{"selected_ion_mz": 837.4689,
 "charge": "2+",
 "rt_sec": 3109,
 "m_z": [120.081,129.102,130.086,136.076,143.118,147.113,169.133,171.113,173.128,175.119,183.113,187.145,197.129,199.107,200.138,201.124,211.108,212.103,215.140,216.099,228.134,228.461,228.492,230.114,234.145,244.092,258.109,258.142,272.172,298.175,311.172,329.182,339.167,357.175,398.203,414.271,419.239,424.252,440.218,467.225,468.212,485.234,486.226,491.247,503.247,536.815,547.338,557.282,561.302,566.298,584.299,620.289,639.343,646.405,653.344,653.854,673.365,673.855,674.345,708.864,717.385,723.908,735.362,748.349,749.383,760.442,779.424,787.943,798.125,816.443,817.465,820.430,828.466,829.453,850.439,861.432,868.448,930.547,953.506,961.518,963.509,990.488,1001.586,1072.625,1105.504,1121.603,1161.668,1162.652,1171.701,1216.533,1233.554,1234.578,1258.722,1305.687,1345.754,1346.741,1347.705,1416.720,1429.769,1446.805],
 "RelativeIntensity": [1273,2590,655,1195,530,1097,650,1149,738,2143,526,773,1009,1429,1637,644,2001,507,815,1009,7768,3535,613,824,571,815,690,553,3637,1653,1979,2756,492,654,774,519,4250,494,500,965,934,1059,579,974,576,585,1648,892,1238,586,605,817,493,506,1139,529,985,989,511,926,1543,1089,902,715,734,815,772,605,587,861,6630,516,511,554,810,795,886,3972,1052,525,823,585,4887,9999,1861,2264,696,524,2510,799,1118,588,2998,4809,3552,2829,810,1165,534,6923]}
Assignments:
m/z 175.119: y1
m/z 419.239: y3
m/z 547.338: y4
m/z 646.405: y5
m/z 760.442: y6
m/z 817.465: y7
m/z 930.547: y8
m/z 1001.586: y9
m/z 1072.625: y10
m/z 536.815: y10(2+)
m/z 1171.701: y11
m/z 1258.722: y12
m/z 1345.754: y13
m/z 1446.805: y14
m/z 723.908: y14(2+)
m/z 787.943: y15(2+)
m/z 228.134: b2
m/z 329.182: b3
m/z 503.247: b5
m/z 1429.769: y14-17
m/z 779.424: y15-17(2+)
m/z 211.108: b2-17
m/z 311.172: b3-18
m/z 398.203: b4-18
m/z 485.234: b5-18
m/z 486.226: b5-17
m/z 584.299: b6-18
m/z 200.138: a2
m/z 828.466: precursor-18(2+)
m/z 143.118: internal VA-28
m/z 171.113: internal VA
m/z 212.103: internal QT-18
m/z 230.114: internal QT
m/z 258.142: internal SVA
m/z 120.081: Imm-F
Matches:
- VQTSSVAALGNVKPFR | 99%
PTMs: none
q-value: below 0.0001
From protein: Transcriptional repressor RHIT (ZNF205, O95201)
Position in protein: 207-222
Precursor neutral mass: 1672.923 Da
Residues whose order the peaks leave open: P14-F15
Apparently also in the isolation window: TPVVQNAASIVQPSPAHVGQQGLSK/3 at m/z 838.45, with y1 147.113, b2 199.107, y2 234.145, b3 298.175, b6 639.343, y7 717.385, b9 868.448, y11 1121.603, y13 1305.687

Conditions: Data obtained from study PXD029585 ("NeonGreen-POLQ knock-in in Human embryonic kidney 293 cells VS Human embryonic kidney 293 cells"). Material from Homo sapiens was analysed. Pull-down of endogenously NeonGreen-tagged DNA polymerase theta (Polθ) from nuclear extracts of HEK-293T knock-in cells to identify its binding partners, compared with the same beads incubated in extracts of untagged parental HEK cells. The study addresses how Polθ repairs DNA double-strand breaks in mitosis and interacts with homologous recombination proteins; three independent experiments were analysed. Recorded for this sample: strain: HEK-293T; material: nuclear extract; extract: mNeonGreen-Trap immunoprecipitation. The protein sample was treated with trypsin for digestion. Fragmentation: HCD; instrument: Orbitrap Exploris 480.